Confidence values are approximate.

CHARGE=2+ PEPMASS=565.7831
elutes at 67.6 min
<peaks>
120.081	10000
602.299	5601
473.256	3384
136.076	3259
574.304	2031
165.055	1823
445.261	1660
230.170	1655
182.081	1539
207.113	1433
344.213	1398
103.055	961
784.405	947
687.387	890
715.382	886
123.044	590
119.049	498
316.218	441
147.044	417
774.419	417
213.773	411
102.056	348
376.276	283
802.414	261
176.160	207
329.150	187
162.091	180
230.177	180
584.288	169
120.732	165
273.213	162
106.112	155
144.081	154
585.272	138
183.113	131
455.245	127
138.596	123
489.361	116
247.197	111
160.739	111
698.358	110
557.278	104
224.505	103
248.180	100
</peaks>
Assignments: imm. E 102.056; imm. F 120.081; imm. Y 136.076; y1 182.081; whole tag 230.170; a1 316.218; y2 329.150; b1 344.213; a2 445.261; b2-H2O 455.245; b2 473.256; a3 574.304; b3-H2O 584.288; b3-NH3 585.272; b3 602.299; a4 687.387; b4-NH3 698.358; b4 715.382; a5 774.419; b5-H2O 784.405; b5 802.414
Assignment: (+229.16)-NEELSFY (prob. 99%)
PTMs: a TMT 6/10/11-plex tag on the N-terminus | Molecular formula: C49[13C]4H76N9[15N]O17 | Calculated mass: 1129.5494 Da | Matched intensity: 81% | Cleavages seen: 6 of 6 | Protein: DNA topoisomerase 2 (Top2, P15348) | Residues: 564-570 | Neutral mass: 1129.552 Da | Termini: one end was not made by the enzyme | Residues the ladder does not order: none

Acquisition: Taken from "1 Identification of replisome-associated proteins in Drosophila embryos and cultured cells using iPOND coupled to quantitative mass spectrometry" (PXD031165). Taxon: Drosophila melanogaster. Conditions of this sample: material: whole embryos; time: 3-5 h after egg laying (post-MZT); extract: iPOND streptavidin pull-down of EdU-labelled nascent chromatin; multiplexed conditions: EdU pulse and thymidine chase replicates. Digestion enzyme: trypsin. Dissociation method: HCD.